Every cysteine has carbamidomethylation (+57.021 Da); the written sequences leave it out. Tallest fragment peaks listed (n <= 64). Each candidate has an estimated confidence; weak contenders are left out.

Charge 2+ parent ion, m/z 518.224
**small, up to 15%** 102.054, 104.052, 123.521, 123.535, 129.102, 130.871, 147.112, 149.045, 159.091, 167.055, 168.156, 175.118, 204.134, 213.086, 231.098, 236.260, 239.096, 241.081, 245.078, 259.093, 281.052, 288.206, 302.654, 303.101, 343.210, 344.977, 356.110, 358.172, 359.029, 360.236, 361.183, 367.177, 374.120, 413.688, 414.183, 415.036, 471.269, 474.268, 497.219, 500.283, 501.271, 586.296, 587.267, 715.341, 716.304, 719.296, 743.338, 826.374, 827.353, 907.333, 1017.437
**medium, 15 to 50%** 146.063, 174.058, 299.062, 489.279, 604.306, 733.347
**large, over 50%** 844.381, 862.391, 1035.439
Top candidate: [+42.0106]-MEEDERGK (99%)
Monoisotopic mass: 1034.4339 Da; Cleavages seen: 7 of 7; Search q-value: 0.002; Precursor neutral mass: 1034.433 Da
Ions assigned: 147.11 y1; 204.13 y2; 360.24 y3; 489.28 y4; 604.31 y5; 302.65 y5++; 733.35 y6; 367.18 y6++; 862.39 y7; 174.06 b1; 303.10 b2; 129.10 y1-H2O; 343.21 y3-NH3; 471.27 y4-H2O; 586.30 y5-H2O; 715.34 y6-H2O; 358.17 y6-H2O++; 844.38 y7-H2O; 146.06 a1; 1035.44 prec; 231.10 internal EE-CO; 241.08 internal EE-H2O; 245.08 internal ED; 259.09 internal EE; 356.11 internal EED-H2O; 374.12 internal EED; 102.05 Imm-E; 104.05 Imm-M

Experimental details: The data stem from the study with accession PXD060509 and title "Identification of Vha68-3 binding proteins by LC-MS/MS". Origin (species): Drosophila melanogaster. Recorded for this sample: strain: S2 cell line; material: cells; extract: anti-HA immunoprecipitate, in-gel digest. Enzyme used for proteolysis: trypsin. Which instrument? Orbitrap Fusion Lumos. Note that fragments of known charge are reported as if singly charged.